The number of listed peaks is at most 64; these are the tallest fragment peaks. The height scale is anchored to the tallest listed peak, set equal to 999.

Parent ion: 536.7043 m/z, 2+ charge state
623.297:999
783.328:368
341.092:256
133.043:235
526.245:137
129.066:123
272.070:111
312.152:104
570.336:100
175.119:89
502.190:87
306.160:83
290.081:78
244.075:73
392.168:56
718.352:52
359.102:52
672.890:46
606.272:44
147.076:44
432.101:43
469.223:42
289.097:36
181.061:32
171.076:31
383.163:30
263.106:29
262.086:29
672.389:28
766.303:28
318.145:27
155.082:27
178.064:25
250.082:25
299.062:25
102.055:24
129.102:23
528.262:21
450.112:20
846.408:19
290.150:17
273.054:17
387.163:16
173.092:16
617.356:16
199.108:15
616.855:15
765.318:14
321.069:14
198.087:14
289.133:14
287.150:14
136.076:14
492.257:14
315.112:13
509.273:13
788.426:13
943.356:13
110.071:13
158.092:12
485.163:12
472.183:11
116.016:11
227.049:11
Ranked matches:
- EC[+57.0215]C[+57.0215]PGYMR: very strong
Chemical formula: C42H65N13O14S3
Mass error: +0.4 ppm
Matched intensity: 65%
Bond coverage: 7 of 7
Observed mass: 1071.394 Da
Cleavage: one end was not made by the enzyme
Marked peaks:
623.297:999 (y5)
783.328:368 (y6)
341.092:256 (unknown)
133.043:235 (imm C(cam))
526.245:137 (y4)
129.066:123 (unknown)
272.070:111 (b2-18)
312.152:104 (y5^2+)
570.336:100 (unknown)
175.119:89 (y1)
502.190:87 (unknown)
306.160:83 (y2)
290.081:78 (b2)
244.075:73 (unknown)
392.168:56 (y6^2+)
718.352:52 (unknown)
359.102:52 (unknown)
672.890:46 (unknown)
606.272:44 (y5-17)
147.076:44 (unknown)
432.101:43 (b3-18)
469.223:42 (y3)
289.097:36 (unknown)
181.061:32 (unknown)
171.076:31 (unknown)
383.163:30 (unknown)
263.106:29 (unknown)
262.086:29 (a2)
672.389:28 (unknown)
766.303:28 (y6-17)
318.145:27 (int(PGY))
155.082:27 (int(PG))
178.064:25 (unknown)
250.082:25 (unknown)
299.062:25 (unknown)
102.055:24 (a1)
129.102:23 (unknown)
528.262:21 (unknown)
450.112:20 (b3)
846.408:19 (unknown)
290.150:17 (unknown)
273.054:17 (unknown)
387.163:16 (unknown)
173.092:16 (unknown)
617.356:16 (unknown)
199.108:15 (unknown)
616.855:15 (unknown)
765.318:14 (unknown)
321.069:14 (int(C[+57.0215]C[+57.0215]))
198.087:14 (unknown)
289.133:14 (y2-17)
287.150:14 (unknown)
136.076:14 (imm Y)
492.257:14 (unknown)
315.112:13 (int(C[+57.0215]PG))
509.273:13 (unknown)
788.426:13 (unknown)
943.356:13 (y7)
110.071:13 (unknown)
158.092:12 (y1-17)
485.163:12 (unknown)
472.183:11 (y7^2+)
116.016:11 (unknown)
227.049:11 (unknown)

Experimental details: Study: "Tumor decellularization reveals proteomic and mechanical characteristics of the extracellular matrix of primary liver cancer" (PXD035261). Origin (species): Homo sapiens. The study characterizes the extracellular matrix of primary liver cancers (hepatocellular carcinoma and cholangiocarcinoma) by decellularizing tumor and adjacent liver tissue and profiling the matrix proteome, alongside mechanical testing. Tumor and adjacent non-tumor matrix scaffolds from patients were analyzed by label-free proteomics, some with repeat injections. The sample was digested using trypsin. Fragment spectra were generated by HCD and measured on Orbitrap Fusion Lumos.